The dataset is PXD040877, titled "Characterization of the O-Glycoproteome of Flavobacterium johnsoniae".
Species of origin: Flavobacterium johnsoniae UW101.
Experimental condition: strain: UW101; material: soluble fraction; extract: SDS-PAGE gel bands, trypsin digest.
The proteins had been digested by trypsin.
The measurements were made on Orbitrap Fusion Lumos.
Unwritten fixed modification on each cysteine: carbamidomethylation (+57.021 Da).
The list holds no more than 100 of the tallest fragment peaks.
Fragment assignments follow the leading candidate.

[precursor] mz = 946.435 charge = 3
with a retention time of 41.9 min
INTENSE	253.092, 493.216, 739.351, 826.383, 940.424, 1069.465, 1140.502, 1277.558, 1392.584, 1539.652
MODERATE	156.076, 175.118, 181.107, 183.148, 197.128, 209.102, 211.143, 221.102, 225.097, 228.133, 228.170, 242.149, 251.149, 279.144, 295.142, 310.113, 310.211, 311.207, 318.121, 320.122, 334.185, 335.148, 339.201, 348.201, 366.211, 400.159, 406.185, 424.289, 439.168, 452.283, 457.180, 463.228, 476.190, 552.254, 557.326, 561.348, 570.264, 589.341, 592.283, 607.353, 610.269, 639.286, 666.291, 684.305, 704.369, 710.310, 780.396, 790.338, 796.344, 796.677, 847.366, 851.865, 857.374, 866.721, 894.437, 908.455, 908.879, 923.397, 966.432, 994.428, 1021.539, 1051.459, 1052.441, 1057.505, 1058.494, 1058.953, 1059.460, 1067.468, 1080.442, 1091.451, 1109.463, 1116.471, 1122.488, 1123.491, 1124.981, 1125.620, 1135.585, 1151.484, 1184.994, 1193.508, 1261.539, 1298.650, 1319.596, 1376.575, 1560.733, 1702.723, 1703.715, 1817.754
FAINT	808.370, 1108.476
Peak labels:
175.118 → y(1)
335.148 → y(2)
406.185 → y(3)
493.216 → y(4)
592.283 → y(5)
739.351 → y(6)
826.383 → y(7)
940.424 → y(8)
1069.465 → y(9)
1140.502 → y(10)
1277.558 → y(11)
639.286 → y(11)²⁺
1392.584 → y(12)
1539.652 → y(13)
1702.723 → y(14)
851.865 → y(14)²⁺
908.879 → y(15)²⁺
1067.468 → y(18)²⁺
1124.981 → y(19)²⁺
1193.508 → y(20)²⁺
242.149 → b(3)
339.201 → b(4)
452.283 → b(5)
589.341 → b(6)
704.369 → b(7)
908.455 → b(9)
1021.539 → b(10)
1135.585 → b(11)
1298.650 → b(12)
1560.733 → b(14)
318.121 → y(2)-NH3
476.190 → y(4)-NH3
808.370 → y(7)-H2O
923.397 → y(8)-NH3
1051.459 → y(9)-H2O
1052.441 → y(9)-NH3
1122.488 → y(10)-H2O
1058.953 → y(18)-NH3²⁺
1116.471 → y(19)-NH3²⁺
1184.994 → y(20)-NH3²⁺
311.207 → a(4)
424.289 → a(5)
561.348 → a(6)
181.107 → HA-CO internal
183.148 → LP-CO internal
209.102 → HA internal
211.143 → LP internal
225.097 → HN(deam)-CO internal
228.133 → LN internal
251.149 → LH internal
253.092 → HN(deam) internal
310.113 → HN(deam)G internal
320.122 → N(deam)GF internal
348.201 → PLH internal
400.159 → FDH internal
457.180 → HN(deam)GF internal
463.228 → PLHN(deam) internal
1059.460 → y(18)-NH3²⁺ 13C
1123.491 → y(10)-H2O 13C
1703.715 → y(14) 13C
Likeliest peptide: AGLPLHN(deam)GFLNYFDHAENSFVSACR
Posterior probability: 99%
Mods: deamidation on N7
Molecular formula: C127H181N35O38S
Theoretical neutral mass: 2836.3027 Da
Matched intensity: 77%
Protein's organism: Flavobacterium johnsoniae